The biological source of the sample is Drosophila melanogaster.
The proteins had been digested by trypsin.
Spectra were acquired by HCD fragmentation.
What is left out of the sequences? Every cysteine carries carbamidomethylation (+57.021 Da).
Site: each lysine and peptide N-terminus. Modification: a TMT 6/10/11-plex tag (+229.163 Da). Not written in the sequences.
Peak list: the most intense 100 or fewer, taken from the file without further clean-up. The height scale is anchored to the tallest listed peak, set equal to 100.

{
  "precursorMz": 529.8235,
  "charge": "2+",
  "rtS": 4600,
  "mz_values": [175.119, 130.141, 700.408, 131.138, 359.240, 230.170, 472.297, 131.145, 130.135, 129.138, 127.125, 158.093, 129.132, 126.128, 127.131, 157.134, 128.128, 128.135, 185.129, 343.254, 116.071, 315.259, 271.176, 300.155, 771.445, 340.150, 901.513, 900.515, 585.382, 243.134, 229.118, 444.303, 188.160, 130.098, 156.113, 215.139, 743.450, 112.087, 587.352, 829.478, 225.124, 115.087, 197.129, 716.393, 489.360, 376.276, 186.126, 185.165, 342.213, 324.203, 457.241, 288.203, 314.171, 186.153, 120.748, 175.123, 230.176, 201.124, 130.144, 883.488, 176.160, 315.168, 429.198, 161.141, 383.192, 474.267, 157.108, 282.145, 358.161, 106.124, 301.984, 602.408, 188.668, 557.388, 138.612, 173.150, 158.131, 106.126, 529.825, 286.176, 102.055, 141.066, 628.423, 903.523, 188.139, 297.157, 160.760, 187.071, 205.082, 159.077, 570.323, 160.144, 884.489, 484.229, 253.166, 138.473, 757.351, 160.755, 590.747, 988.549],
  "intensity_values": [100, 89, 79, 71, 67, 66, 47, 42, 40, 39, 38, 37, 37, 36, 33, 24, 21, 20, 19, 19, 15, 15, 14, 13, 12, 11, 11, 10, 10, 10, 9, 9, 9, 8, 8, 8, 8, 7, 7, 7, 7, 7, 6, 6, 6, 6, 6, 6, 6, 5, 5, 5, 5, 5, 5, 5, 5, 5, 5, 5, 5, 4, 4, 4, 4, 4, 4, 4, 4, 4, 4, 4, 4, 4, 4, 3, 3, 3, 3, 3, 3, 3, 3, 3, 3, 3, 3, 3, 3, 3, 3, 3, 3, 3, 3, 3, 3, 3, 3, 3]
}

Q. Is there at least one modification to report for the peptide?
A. No modifications to list.

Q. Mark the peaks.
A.
175.119,y1 +R
288.203,y2 +L
359.240,y3 +A
474.267,y4 +D
587.352,y5 +I
716.393,y6 +E
343.254,b1 +L
472.297,b2 +E
585.382,b3 +I
700.408,b4 +D
771.445,b5 +A
157.108,y1-H2O
158.093,y1-NH3
271.176,y2-NH3
342.213,y3-NH3
457.241,y4-NH3
570.323,y5-NH3
315.259,a1
444.303,a2
557.388,a3
743.450,a5
529.825,precursor^2+
157.134,int AL-CO
159.077,int DA-CO
185.129,int AL
187.071,int DA
201.124,int ID-CO
215.139,int EI-CO
225.124,int EI-H2O
229.118,int ID
243.134,int EI
300.155,int IDA
340.150,int EID-H2O
358.161,int EID
429.198,int EIDA
102.055,imm(E)
112.087,imm(R-NH3)
230.170,intact tag
126.128,reporter
127.125,reporter
127.131,reporter
128.128,reporter
128.135,reporter
129.132,reporter
129.138,reporter
130.135,reporter
130.141,reporter
130.144,reporter
131.138,reporter
131.145,reporter

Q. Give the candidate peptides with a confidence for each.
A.
* LEIDALR | very likely, 95%

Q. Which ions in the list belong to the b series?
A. b1, b2, b3, b4 and b5.